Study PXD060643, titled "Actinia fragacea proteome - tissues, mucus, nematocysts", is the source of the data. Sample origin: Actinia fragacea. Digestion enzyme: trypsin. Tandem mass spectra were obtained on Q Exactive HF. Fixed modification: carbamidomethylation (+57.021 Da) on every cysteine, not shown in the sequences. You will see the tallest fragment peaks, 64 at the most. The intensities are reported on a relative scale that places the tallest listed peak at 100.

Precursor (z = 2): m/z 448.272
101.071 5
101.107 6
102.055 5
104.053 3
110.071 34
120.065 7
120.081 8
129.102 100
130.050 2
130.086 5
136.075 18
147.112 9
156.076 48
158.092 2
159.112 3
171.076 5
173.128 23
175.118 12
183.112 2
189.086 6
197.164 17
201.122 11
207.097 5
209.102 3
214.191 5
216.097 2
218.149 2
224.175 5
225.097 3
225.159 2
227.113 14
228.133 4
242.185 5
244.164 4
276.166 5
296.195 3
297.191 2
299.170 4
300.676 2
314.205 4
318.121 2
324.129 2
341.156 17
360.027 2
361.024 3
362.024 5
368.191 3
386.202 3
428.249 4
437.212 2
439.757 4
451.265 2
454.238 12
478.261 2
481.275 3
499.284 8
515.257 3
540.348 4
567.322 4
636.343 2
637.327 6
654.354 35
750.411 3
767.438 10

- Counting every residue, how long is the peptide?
  8 residues in total.

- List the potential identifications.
  1. KISIINAH - firm, 99%

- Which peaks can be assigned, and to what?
  101.107 is a1; 110.071 is H immonium; 156.076 is y1; 209.102 is y2-H2O; 214.191 is a2; 224.175 is b2-H2O; 225.159 is b2-NH3; 227.113 is y2; 242.185 is b2; 296.195 is int(ISI-H2O); 299.170 is int(INA); 314.205 is int(ISI); 324.129 is y3-NH3; 341.156 is y3; 428.249 is int(SIIN); 437.212 is y4-NH3; 439.757 is parent-NH3++; 454.238 is y4; 567.322 is y5; 636.343 is y6-H2O; 637.327 is y6-NH3; 654.354 is y6; 750.411 is y7-NH3; 767.438 is y7

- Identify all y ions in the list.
  y1, y2, y3, y4, y5, y6 and y7.

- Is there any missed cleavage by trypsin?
  1 missed: after K1.

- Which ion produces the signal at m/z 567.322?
  m/z 567.322 corresponds to y5, i.e. the last 5 residues (IINAH), charge 1+.